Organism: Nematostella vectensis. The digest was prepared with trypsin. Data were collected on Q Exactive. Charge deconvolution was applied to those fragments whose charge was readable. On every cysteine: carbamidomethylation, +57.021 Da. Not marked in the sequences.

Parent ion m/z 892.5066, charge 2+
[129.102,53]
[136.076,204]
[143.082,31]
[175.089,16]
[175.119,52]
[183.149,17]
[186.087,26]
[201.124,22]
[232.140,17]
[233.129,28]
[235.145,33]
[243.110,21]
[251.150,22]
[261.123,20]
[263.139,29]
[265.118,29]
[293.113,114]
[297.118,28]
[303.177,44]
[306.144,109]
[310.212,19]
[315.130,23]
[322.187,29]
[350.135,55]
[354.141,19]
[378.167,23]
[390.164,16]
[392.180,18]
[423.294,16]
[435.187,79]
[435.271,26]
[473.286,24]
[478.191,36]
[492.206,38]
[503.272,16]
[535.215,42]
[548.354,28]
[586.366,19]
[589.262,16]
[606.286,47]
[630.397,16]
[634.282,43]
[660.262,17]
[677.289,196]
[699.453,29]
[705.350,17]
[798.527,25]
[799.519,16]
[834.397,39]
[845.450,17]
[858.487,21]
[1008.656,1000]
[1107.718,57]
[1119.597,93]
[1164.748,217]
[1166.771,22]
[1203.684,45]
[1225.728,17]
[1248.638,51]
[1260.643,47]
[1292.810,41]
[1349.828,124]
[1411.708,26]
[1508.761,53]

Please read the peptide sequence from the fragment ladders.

Neutral mass 1782.999 Da (precursor m/z 892.5066, 2+).

Starting from water plus a proton (19.018), the y series reads from the C-terminus:
y1 175.119: +156.101 = R
y2 232.140: +57.021 = G
y3 303.177: +71.037 = A
y5 473.286: +170.109 = maybe A + V, or G + L/I; order not shown
y6 586.366: +113.080 = L/I
y7 699.453: +113.087 = L/I
y8 798.527: +99.074 = V
y10 1008.656: +210.129 = maybe L/I + P; order not shown
y11 1107.718: +99.062 = V
y12 1164.748: +57.030 = G
y13 1292.810: +128.062 = Q
y14 1349.828: +57.018 = G
Remainder from the last y ion to MH+: 434.18 = a stretch of undetermined residues

b ions in order from the N-terminus, measured from a proton (1.007):
b 143.082: +142.075 = tentatively A + A
b 306.144: +163.062 = Y
b 435.187: +129.043 = E
b 492.206: +57.019 = G
b 677.289: +185.083 = maybe A + N, or G + Q; order not shown

Putting the steps together: <gap 142.075>YEGQGV<gap 210.129>VLL<gap 170.109>AGR. This is not a full sequence. Read L as L or I.

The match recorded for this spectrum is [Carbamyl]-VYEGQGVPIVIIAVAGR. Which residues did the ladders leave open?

The gap of 142.075 is [Carbamyl]-V, calculated 142.074.
The gap of 210.129 is PI, calculated 210.137.
The gap of 170.109 is AV, calculated 170.106.
Its calculated mass is 1782.999 Da, and the precursor gives 1782.999.

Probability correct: 90%
Fragment annotation:
  175.119 y1
  232.140 y2
  303.177 y3
  473.286 y5
  586.366 y6
  699.453 y7
  798.527 y8
  1008.656 y10
  1107.718 y11
  1164.748 y12
  1292.810 y13
  1349.828 y14
  143.082 b1
  306.144 b2
  435.187 b3
  492.206 b4
  677.289 b6
  660.262 b6-NH3
  186.087 int GQ
  243.110 int GQG
  265.118 int YE-CO
  293.113 int YE
  297.118 int EGQ-H2O
  310.212 int VPI
  315.130 int EGQ
  350.135 int YEG
  423.294 int PIVI
  478.191 int YEGQ
  136.076 Y immonium